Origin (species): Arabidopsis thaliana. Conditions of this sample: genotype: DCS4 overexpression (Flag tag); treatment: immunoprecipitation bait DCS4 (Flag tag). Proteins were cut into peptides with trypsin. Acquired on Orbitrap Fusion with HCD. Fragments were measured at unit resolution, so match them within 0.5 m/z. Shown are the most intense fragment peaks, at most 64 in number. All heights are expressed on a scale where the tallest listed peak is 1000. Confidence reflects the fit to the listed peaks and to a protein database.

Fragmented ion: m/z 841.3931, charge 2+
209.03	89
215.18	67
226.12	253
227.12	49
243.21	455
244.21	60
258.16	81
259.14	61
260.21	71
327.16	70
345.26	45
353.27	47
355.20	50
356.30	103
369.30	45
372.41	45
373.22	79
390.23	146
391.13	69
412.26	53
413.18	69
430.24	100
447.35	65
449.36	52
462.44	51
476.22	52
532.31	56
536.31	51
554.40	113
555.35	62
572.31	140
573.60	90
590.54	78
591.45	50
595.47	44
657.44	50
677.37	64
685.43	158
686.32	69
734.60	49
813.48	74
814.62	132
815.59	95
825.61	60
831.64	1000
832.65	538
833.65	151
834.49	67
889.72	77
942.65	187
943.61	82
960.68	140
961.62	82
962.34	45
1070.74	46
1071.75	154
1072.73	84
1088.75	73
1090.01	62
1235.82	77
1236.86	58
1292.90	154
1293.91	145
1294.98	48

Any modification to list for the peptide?
Negative.

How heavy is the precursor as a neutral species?
Computed: 1680.772 Da. Method: (m/z − 1.00728) × 2.

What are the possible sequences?
NQFGFQEPGSNSEIK
Confidence: 0.99

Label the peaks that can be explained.
260.21: y2+, 590.54: y5+, 677.37: y6+, 734.60: y7+, 831.64: y8+, 960.68: y9+, 1088.75: y10+, 1235.82: y11+, 1292.90: y12+, 243.21: b2+, 390.23: b3+, 447.35: b4+, 573.60: y5-NH3+, 813.48: y8-H2O+, 814.62: y8-NH3+, 942.65: y9-H2O+, 1070.74: y10-H2O+, 1071.75: y10-NH3+, 226.12: b2-NH3+, 373.22: b3-NH3+, 430.24: b4-NH3+, 215.18: a2+, 943.61: y9-H2O+ isotope, 961.62: y9+ isotope, 1072.73: y10-NH3+ isotope, 1236.86: y11+ isotope, 1293.91: y12+ isotope